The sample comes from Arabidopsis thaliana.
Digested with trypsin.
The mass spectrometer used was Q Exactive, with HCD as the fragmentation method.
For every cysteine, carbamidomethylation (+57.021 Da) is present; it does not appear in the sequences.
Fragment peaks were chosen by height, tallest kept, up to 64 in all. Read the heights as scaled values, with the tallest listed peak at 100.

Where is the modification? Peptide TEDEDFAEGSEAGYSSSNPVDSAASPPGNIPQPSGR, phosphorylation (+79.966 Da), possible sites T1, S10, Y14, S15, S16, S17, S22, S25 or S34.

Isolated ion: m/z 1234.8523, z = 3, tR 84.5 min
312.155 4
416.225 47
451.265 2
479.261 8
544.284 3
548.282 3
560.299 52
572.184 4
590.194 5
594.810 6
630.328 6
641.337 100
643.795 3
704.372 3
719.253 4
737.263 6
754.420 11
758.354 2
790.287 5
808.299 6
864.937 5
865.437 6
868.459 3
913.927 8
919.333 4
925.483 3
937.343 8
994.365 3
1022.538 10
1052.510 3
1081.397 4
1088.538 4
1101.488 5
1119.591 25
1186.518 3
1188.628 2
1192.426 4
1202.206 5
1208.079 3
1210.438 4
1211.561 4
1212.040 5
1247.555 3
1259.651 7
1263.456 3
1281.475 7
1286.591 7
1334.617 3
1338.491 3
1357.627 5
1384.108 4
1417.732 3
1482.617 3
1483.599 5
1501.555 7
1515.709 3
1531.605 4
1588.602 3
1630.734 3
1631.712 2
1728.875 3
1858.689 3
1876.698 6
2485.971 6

The position is S25, as in TEDEDFAEGSEAGYSSSNPVDSAAS[Phospho]PPGNIPQPSGR. It is S25, and not S22, that fits y12^2+ at 643.795, y12 at 1286.591 and y13 at 1357.627. S25, not S17, is consistent with y18^2+ at 913.927, y12 at 1286.591 and b18 at 1876.698. y18^2+ at 913.927, y12 at 1286.591 and b18 at 1876.698 will fit S25 but will not fit S16.

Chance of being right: 99%
Fragment assignments:
int PVD: 312.155
y4: 416.225
int PPGNI: 479.261
y5: 544.284
y11^2+: 560.299
b5-H2O: 572.184
b5: 590.194
y12-H3PO4^2+: 594.810
y13-H3PO4^2+: 630.328
y6: 641.337
y12^2+: 643.795
b6-H2O: 719.253
b6: 737.263
y7: 754.420
y15^2+: 758.354
b7-H2O: 790.287
b7: 808.299
y18-H3PO4^2+: 864.937
y18-H3PO4^2+ isotope: 865.437
y8: 868.459
y18^2+: 913.927
b8-H2O: 919.333
y9: 925.483
b8: 937.343
b9: 994.365
y10: 1022.538
y22-H3PO4^2+: 1052.510
b10: 1081.397
y22^2+: 1101.488
y11: 1119.591
b11-H2O: 1192.426
b11: 1210.438
y13-H3PO4: 1259.651
b12-H2O: 1263.456
b12: 1281.475
y12: 1286.591
y28-H3PO4^2+: 1334.617
b13: 1338.491
y13: 1357.627
b14: 1501.555
y15: 1515.709
b15: 1588.602
y16: 1630.734
y18-H3PO4: 1728.875
b18-H2O: 1858.689
b18: 1876.698
b25-H3PO4: 2485.971